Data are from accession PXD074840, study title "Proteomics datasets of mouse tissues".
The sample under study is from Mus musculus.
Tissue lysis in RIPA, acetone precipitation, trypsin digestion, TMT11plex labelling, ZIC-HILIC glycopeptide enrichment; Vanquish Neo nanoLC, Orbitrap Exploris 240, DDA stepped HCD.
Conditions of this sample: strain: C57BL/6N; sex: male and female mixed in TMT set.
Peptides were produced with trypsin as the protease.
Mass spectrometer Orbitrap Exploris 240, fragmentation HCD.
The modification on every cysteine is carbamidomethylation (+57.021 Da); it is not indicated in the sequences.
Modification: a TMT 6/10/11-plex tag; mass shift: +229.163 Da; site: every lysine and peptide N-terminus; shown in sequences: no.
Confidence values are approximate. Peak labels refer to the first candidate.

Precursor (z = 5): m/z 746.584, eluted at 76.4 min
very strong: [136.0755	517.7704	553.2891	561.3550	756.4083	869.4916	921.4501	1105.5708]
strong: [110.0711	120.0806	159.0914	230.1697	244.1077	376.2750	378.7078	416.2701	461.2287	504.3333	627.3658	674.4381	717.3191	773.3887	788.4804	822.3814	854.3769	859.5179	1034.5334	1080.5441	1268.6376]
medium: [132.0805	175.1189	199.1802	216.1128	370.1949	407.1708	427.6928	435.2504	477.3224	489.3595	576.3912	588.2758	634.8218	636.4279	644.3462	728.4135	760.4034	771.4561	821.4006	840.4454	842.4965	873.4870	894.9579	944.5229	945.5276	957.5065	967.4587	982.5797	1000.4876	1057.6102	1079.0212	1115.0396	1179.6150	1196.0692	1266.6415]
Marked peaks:
110.0711 immonium H
136.0755 immonium Y
159.0914 immonium W
175.1189 y1
230.1697 tag ion
407.1708 int(GWY)
416.2701 b2
427.6928 y6++
588.2758 y4
627.3658 b4
717.3191 y5
728.4135 a5
756.4083 b5
854.3769 y6
869.4916 b6
967.4587 y7
982.5797 b7
1079.0212 y18++
1080.5441 y8
1179.6150 y9
1196.0692 y20++
1266.6415 y10
What it could be: {"VSPNELILGWYATGHDITEHSVLIHEYYSR": "confident, 99%"}
Elemental formula: C168[13C]4H255N42[15N]O50
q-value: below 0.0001
Source protein: Eukaryotic translation initiation factor 3 subunit F (Eif3f, Q9DCH4)
Position in protein: 167-196
Apparently also in the isolation window: EQGYDVIAYLANIGQK (3+, m/z 747.42): y1 376.2750, y2 504.3333, y3 561.3550, y4 674.4381, y5 788.4804, b5 822.3814, y6 859.5179, b6 921.4501, b7 1034.5334, b8 1105.5708, b9 1268.6376